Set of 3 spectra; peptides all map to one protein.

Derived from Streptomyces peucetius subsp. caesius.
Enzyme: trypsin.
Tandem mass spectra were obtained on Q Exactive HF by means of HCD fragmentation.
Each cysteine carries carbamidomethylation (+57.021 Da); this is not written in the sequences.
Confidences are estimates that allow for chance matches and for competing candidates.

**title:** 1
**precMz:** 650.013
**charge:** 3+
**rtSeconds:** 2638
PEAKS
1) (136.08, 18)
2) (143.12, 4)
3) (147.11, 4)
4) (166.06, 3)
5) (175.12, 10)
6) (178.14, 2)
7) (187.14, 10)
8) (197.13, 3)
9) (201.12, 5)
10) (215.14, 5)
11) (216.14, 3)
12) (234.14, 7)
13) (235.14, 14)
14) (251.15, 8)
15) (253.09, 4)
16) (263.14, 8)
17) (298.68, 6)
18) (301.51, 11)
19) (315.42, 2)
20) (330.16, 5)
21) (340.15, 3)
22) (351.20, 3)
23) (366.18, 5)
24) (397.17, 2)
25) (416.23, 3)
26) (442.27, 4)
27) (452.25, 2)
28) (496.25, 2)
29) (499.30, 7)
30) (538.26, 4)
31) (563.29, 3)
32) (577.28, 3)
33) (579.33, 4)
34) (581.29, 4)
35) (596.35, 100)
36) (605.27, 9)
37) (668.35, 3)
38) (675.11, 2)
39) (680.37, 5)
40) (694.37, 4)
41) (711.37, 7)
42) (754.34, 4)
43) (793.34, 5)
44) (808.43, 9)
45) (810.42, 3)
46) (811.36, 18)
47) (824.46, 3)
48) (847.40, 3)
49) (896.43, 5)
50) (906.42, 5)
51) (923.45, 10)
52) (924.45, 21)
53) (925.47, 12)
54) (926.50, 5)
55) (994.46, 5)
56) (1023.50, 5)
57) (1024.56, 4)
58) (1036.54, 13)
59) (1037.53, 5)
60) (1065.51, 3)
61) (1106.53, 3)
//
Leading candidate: IHDTATDGLVTLDPGPVAR - 99%
Ions assigned: 175.12 [y1], 187.14 [internal-TL-CO], 197.13 [internal-PV], 201.12 [internal-VT], 215.14 [internal-TL], 251.15 [b2], 253.09 [internal-HD], 298.68 [y6++], 351.20 [internal-PGPV], 366.18 [b3], 442.27 [y4], 499.30 [y5], 538.26 [b5], 579.33 [y6-NH3], 596.35 [y6], 711.37 [y7], 754.34 [b7], 793.34 [b8-H2O], 811.36 [b8], 824.46 [y8], 906.42 [b9-H2O], 924.45 [b9], 1023.50 [b10], 1106.53 [b11-H2O]

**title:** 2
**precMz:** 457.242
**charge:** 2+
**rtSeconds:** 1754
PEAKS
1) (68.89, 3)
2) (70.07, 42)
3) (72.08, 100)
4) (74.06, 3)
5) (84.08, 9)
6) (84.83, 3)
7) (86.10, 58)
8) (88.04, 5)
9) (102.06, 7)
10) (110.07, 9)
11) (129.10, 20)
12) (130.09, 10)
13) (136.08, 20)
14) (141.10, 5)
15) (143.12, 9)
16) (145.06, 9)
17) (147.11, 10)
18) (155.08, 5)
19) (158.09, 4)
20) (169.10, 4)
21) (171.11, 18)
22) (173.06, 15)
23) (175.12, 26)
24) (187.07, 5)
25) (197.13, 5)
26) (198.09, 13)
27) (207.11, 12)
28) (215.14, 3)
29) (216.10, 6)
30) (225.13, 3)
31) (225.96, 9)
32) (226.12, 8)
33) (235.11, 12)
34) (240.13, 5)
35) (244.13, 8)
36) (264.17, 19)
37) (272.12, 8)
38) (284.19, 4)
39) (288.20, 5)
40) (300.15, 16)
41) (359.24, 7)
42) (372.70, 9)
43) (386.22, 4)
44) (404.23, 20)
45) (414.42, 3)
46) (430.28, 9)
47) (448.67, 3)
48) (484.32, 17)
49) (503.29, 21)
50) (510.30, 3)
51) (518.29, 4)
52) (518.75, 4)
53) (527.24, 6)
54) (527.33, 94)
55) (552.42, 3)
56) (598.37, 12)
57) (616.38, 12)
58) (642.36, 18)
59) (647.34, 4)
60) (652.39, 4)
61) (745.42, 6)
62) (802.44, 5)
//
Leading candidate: DGVDPAAIR - 99%
Ions assigned: 70.07 [immonium P], 72.08 [immonium V], 86.10 [immonium L/I], 88.04 [a1], 141.10 [internal-PA-CO], 145.06 [a2], 158.09 [y1-NH3], 169.10 [internal-PA], 173.06 [b2], 175.12 [y1], 240.13 [internal-PAA], 244.13 [a3], 264.17 [y5++], 272.12 [b3], 288.20 [y2], 359.24 [y3], 430.28 [y4], 510.30 [y5-NH3], 527.33 [y5], 642.36 [y6]

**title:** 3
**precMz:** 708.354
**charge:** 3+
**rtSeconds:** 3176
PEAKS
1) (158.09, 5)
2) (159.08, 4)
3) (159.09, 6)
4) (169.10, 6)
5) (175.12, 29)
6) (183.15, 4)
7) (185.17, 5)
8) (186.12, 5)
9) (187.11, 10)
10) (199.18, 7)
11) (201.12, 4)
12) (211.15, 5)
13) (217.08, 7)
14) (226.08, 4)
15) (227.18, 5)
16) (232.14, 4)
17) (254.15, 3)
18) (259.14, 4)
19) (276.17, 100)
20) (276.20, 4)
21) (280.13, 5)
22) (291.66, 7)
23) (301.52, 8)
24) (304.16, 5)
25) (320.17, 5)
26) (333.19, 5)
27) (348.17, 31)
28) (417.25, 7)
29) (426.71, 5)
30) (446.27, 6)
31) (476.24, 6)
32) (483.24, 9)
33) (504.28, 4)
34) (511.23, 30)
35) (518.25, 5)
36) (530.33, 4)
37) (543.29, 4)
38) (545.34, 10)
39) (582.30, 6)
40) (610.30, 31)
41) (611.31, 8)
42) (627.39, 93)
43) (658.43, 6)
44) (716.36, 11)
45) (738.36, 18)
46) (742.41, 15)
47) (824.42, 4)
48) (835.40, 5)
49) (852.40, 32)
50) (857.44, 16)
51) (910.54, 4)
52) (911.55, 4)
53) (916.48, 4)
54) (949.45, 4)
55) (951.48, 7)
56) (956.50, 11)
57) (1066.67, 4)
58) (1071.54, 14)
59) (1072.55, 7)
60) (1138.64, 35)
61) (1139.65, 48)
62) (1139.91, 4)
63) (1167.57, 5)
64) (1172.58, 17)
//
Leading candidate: [Gln->pyro-Glu]-QVHYVQNVTDVDDPLLER - 99%
Ions assigned: 158.09 [y1-NH3], 175.12 [y1], 183.15 [internal-PL-CO], 199.18 [internal-LL-CO], 201.12 [internal-VT], 211.15 [internal-PL], 217.08 [internal-TD], 227.18 [internal-LL], 304.16 [y2], 320.17 [a3], 348.17 [b3], 417.25 [y3], 426.71 [b7++], 476.24 [b8++], 483.24 [a4], 511.23 [b4], 518.25 [b9-NH3++], 530.33 [y4], 582.30 [a5], 610.30 [b5], 627.39 [y5], 738.36 [b6], 742.41 [y6], 852.40 [b7], 857.44 [y7], 951.48 [b8], 956.50 [y8], 1071.54 [y9], 1172.58 [y10]

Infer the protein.
L-cysteine:1D-myo-inositol 2-amino-2-deoxy-alpha-D-glucopyranoside ligase (mshC, A0ABY6I669).

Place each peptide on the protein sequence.
IHDTATDGLVTLDPGPVAR (21-39), QVHYVQNVTDVDDPLLER (75-92), DGVDPAAIR (303-311).

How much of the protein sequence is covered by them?
46 of 409 residues covered (11%).